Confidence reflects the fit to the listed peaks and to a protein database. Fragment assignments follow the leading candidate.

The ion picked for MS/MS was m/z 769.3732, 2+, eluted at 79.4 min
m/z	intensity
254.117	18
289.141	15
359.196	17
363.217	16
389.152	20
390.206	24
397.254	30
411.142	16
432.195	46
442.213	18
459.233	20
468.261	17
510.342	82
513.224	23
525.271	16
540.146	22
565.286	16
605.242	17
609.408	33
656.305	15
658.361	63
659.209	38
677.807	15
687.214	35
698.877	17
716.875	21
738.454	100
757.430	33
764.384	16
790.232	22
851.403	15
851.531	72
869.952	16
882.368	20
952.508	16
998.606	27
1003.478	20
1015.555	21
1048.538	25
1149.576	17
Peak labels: 397.254 y3 +LHK | 510.342 y4 +I | 609.408 y5 +V | 738.454 y6 +E | 851.531 y7 +I | 998.606 y8 +F | 389.152 b3 +DC[Carbamidomethyl]L | 540.146 b4 +C[Trioxidation] | 687.214 b5 +F | 390.206 int(FIE)
Possible identities:
* DC[Carbamidomethyl]LC[Trioxidation]FIEVILHK (confidence 90%)
PTMs: carbamidomethylation on C2 and trioxidation on C4
Elemental formula: C67H108N16O21S2
Calculated monoisotopic mass: 1536.7316 Da
Precursor error: +0.1 ppm
Matched intensity: 41%
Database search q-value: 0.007
Precursor neutral mass: 1536.732 Da
Residues the ladder does not order: D1-L3, L10-K12

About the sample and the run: The sample was prepared from Arabidopsis thaliana. Recorded for this sample: extract: IgG bead affinity purification, in-gel tryptic digest. Protease for the digest: trypsin. Acquired on maXis.